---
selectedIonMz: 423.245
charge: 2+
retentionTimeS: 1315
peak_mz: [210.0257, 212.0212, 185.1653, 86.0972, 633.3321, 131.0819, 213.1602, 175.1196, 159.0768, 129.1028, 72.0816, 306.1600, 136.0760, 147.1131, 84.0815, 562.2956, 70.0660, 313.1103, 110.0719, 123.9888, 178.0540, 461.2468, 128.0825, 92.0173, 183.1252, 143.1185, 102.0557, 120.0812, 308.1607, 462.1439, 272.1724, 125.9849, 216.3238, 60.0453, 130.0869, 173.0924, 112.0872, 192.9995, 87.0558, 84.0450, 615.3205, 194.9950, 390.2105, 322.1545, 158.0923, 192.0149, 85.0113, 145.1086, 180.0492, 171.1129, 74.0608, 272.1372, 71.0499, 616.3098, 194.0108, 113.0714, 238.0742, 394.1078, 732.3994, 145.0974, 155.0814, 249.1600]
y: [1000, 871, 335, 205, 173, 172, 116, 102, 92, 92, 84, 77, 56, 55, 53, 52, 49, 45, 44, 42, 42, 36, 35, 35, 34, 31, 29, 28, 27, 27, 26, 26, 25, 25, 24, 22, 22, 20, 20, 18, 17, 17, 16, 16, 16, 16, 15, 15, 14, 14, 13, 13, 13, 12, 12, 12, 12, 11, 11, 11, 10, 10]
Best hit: LVATATNR 99%
Mods: none
Matched intensity: 27%
Organism: Ectocarpus siliculosus
Precursor neutral mass: 844.475 Da
Labelled peaks:
- 175.1196: y1 +R
- 390.2105: y3 +TN
- 461.2468: y4 +A
- 562.2956: y5 +T
- 633.3321: y6 +A
- 732.3994: y7 +V
- 213.1602: b2 +LV
- 158.0923: y1-17
- 272.1372: y2-17
- 615.3205: y6-18
- 616.3098: y6-17
- 185.1653: a2
- 72.0816: immonium V
- 74.0608: immonium T
- 86.0972: immonium L/I
- 87.0558: immonium N
- 112.0872: immonium R-17

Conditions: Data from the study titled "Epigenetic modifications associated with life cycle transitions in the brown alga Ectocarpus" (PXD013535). Sample organism: Ectocarpus siliculosus. Recorded for this sample: strain: Ec32; material: histones from isolated nuclei; extract: acid-extracted histones, SDS-PAGE gel band, protease digest. The proteins had been digested by trypsin. The mass spectrometer used was Q Exactive HF-X, with HCD as the fragmentation method.